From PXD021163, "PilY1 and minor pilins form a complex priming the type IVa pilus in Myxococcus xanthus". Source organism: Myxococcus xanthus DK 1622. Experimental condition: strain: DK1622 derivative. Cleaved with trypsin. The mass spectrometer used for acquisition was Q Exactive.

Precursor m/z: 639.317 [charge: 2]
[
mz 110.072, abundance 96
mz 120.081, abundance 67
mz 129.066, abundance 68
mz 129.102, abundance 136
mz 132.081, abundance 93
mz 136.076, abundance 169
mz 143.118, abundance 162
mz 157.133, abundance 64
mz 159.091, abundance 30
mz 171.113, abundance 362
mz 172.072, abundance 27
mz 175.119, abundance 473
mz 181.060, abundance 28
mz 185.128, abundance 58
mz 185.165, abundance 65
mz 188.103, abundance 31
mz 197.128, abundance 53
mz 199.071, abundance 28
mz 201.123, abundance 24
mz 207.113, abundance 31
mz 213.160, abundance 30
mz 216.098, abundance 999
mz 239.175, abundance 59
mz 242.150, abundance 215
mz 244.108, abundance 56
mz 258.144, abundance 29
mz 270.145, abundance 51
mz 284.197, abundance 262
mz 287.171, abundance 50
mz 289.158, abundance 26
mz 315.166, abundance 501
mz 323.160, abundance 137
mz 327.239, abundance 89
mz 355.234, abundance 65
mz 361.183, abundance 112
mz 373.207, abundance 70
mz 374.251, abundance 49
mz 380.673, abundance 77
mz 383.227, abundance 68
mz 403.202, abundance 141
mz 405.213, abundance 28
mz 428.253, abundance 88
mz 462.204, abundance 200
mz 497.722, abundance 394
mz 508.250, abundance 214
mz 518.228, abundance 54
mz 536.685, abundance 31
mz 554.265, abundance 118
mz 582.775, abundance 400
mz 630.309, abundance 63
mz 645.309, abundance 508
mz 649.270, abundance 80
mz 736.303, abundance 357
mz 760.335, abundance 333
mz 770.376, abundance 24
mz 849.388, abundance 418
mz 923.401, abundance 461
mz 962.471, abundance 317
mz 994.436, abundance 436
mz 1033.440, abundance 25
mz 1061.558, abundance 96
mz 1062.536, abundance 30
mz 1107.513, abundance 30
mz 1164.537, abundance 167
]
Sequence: IGLAYDHFADR (almost certain)
Theoretical neutral mass: 1276.6200 Da
Matched intensity: 58%
Bond coverage: 9 of 10
Protein: Tetratricopeptide repeat protein (MXAN_4870, Q1D2U5)
Taxon: Myxococcus xanthus
Measured neutral mass: 1276.619 Da
Ion assignments: 110.072: immonium H, 120.081: immonium F, 136.076: immonium Y, 143.118: a2, 157.133: internal-LA-CO, 171.113: b2, 175.119: y1, 185.128: internal-LA, 242.150: internal-GLA, 284.197: b3, 323.160: y5++, 327.239: a4, 355.234: b4, 361.183: y3, 380.673: y6++, 405.213: internal-GLAY, 462.204: y7++, 497.722: y8++, 508.250: y4, 554.265: y9++, 582.775: y10++, 630.309: prec-H2O++, 645.309: y5, 760.335: y6, 770.376: b7, 923.401: y7, 994.436: y8, 1107.513: y9, 1164.537: y10